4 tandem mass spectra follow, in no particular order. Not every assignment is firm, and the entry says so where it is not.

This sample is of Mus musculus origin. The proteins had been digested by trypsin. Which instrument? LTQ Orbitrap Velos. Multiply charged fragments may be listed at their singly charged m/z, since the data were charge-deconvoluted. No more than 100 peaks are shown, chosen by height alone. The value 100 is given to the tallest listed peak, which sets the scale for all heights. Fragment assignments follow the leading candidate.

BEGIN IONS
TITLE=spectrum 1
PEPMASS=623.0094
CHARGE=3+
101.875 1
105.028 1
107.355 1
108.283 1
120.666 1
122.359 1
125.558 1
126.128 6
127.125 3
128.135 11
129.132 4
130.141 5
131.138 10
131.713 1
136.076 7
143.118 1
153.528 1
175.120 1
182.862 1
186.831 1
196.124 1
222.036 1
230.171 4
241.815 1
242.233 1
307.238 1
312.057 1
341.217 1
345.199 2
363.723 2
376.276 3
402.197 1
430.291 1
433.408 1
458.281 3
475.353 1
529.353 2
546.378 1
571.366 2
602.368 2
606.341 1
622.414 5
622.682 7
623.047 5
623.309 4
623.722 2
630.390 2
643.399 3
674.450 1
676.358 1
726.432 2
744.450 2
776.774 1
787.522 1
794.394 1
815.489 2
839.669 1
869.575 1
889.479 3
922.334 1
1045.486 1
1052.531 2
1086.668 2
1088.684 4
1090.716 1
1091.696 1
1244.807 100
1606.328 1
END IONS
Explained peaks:
m/z 126.128: reporter ion
m/z 127.125: reporter ion
m/z 128.135: reporter ion
m/z 129.132: reporter ion
m/z 130.141: reporter ion
m/z 131.138: reporter ion
m/z 136.076: imm. Y
m/z 175.120: y1
m/z 230.171: cleaved tag
m/z 430.291: b2
m/z 529.353: b3
m/z 630.390: y6
m/z 643.399: b4
m/z 726.432: b5-H2O
m/z 744.450: b5
m/z 815.489: b6
m/z 889.479: y9
m/z 1052.531: y10
Proposed sequence: [TMT6plex]-VTVNTAYGSN[Deamidated]GVSVLR
Confidence: likely, 65%

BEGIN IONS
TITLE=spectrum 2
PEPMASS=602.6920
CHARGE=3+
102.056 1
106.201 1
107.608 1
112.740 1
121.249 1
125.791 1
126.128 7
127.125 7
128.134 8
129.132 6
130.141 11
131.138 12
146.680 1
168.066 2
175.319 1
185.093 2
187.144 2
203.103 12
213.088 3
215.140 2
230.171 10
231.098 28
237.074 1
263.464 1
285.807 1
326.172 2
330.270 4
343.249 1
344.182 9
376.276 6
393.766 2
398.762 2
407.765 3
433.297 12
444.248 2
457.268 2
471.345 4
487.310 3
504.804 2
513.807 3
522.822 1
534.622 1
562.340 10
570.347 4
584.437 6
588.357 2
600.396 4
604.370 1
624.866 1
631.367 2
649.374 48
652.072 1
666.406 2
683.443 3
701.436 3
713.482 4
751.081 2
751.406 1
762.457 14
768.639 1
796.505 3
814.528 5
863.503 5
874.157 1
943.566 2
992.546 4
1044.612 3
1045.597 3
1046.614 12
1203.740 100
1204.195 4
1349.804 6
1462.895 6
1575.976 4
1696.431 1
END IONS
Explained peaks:
m/z 102.056: imm. E
m/z 126.128: reporter ion
m/z 127.125: reporter ion
m/z 128.134: reporter ion
m/z 129.132: reporter ion
m/z 130.141: reporter ion
m/z 131.138: reporter ion
m/z 187.144: internal TI-CO
m/z 203.103: a2
m/z 213.088: b2-H2O
m/z 215.140: internal TI
m/z 230.171: cleaved tag
m/z 231.098: b2
m/z 326.172: b3-H2O
m/z 344.182: b3
m/z 376.276: y1
m/z 398.762: b5-H2O++
m/z 407.765: b5++
m/z 433.297: y2
m/z 457.268: b4
m/z 487.310: internal K[TMT6plex]E
m/z 513.807: b7-H2O++
m/z 562.340: y3
m/z 570.347: b8-H2O++
m/z 584.437: internal LLK[TMT6plex]
m/z 588.357: internal K[TMT6plex]ET
m/z 600.396: internal LK[TMT6plex]E
m/z 631.367: y4-H2O
m/z 649.374: y4
m/z 666.406: y8-H2O++
m/z 701.436: internal LK[TMT6plex]ET
m/z 762.457: y5
m/z 814.528: b5
m/z 863.503: y6
m/z 943.566: b6
m/z 992.546: y7
m/z 1044.612: b7
m/z 1349.804: y8
m/z 1462.895: y9
m/z 1575.976: y10
Proposed sequence: TELLK[TMT6plex]ETISEGK[TMT6plex]
Confidence: confident, 99%
PTMs: a TMT 6/10/11-plex tag on K5 and a TMT 6/10/11-plex tag on K12; Molecular formula: C74[13C]8H142N16[15N]2O26; Matched intensity: 62%; Organism: Mus musculus

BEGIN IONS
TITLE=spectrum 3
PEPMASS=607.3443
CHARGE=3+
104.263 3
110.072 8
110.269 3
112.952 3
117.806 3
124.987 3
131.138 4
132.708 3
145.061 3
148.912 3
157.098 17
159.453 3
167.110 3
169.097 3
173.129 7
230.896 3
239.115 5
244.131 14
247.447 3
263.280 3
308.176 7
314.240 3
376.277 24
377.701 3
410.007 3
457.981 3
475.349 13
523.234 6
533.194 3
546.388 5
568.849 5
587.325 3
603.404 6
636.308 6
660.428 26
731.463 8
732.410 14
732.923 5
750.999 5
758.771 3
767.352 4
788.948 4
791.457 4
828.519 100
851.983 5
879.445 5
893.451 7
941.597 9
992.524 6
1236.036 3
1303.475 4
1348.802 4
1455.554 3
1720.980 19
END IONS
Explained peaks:
m/z 110.072: imm. H
m/z 131.138: reporter ion
m/z 145.061: internal GS
m/z 157.098: b2
m/z 169.097: internal PA
m/z 244.131: b3
m/z 308.176: internal GHL
m/z 376.277: y1
m/z 475.349: y2
m/z 546.388: y3
m/z 603.404: y4
m/z 660.428: y5
m/z 731.463: y6
m/z 732.410: y13++
m/z 788.948: y14++
m/z 828.519: y7
m/z 851.983: y16-H2O++
m/z 879.445: b9
m/z 941.597: y8
m/z 992.524: b10
m/z 1348.802: y12
m/z 1720.980: y16
Proposed sequence: VGSLDNVGHLPAGGAVK[TMT6plex]
Confidence: confident, 99%
PTMs: a TMT 6/10/11-plex tag on K17; Molecular formula: C77[13C]4H135N22[15N]O24; Matched intensity: 72%; Organism: Mus musculus

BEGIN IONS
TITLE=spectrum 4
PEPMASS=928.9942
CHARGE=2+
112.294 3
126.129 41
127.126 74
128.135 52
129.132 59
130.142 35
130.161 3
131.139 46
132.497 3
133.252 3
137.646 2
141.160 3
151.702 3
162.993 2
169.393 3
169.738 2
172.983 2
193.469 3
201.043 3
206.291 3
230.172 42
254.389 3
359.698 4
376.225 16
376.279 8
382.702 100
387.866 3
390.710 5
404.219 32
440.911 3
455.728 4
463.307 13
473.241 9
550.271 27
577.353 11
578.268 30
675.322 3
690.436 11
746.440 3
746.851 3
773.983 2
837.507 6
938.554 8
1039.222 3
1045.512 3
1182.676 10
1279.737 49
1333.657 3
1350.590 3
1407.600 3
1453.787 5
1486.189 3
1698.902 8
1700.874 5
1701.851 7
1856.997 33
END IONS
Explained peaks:
m/z 126.129: reporter ion
m/z 127.126: reporter ion
m/z 128.135: reporter ion
m/z 129.132: reporter ion
m/z 130.142: reporter ion
m/z 131.139: reporter ion
m/z 230.172: cleaved tag
m/z 376.225: a1
m/z 376.279: y1
m/z 404.219: b1
m/z 463.307: y2
m/z 550.271: a2
m/z 577.353: y3
m/z 578.268: b2
m/z 675.322: b3
m/z 690.436: y4
m/z 837.507: y5
m/z 938.554: y6
m/z 1182.676: y8
m/z 1279.737: y9
m/z 1453.787: y10
m/z 1856.997: prec
Proposed sequence: [TMT6plex]-C[Propionamide]C[Propionamide]PPFTFLNSK[TMT6plex]
Confidence: confident, 99%
PTMs: a TMT 6/10/11-plex tag on the N-terminus, propionamide on C1, propionamide on C2 and a TMT 6/10/11-plex tag on K11; Molecular formula: C79[13C]8H135N17[15N]2O21S2; Matched intensity: 74%; Organism: Mus musculus